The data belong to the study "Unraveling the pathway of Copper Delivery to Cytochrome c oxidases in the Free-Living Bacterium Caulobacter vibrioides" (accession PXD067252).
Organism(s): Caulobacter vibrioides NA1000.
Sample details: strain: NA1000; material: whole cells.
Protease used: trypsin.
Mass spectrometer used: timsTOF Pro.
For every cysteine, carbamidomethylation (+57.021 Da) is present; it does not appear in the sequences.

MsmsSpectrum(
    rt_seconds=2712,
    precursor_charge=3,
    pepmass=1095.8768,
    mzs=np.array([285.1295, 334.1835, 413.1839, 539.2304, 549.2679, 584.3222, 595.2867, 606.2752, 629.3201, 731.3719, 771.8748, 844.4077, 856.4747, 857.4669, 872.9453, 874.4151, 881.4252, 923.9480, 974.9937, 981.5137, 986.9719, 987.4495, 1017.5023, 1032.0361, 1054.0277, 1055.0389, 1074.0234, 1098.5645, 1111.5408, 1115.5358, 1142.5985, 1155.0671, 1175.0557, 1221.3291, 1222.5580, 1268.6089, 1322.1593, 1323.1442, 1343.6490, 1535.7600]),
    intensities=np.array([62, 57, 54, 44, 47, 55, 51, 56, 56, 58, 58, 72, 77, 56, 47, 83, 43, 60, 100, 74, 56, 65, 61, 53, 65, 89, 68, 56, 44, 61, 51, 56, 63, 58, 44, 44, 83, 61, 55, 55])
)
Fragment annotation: 881.4252 is y8, 771.8748 is y15++, 986.9719 is y19++, 1115.5358 is y21++, 1322.1593 is y25++, 1535.7600 is y30++, 413.1839 is b5-H2O, 584.3222 is b12-NH3++
Potential peptides:
1. NTSAGVINVVTKEPEFGFGASAEVTLGNYDAK (0.60)
2. another sequence or form (0.40)
Neutral mass: 3284.609 Da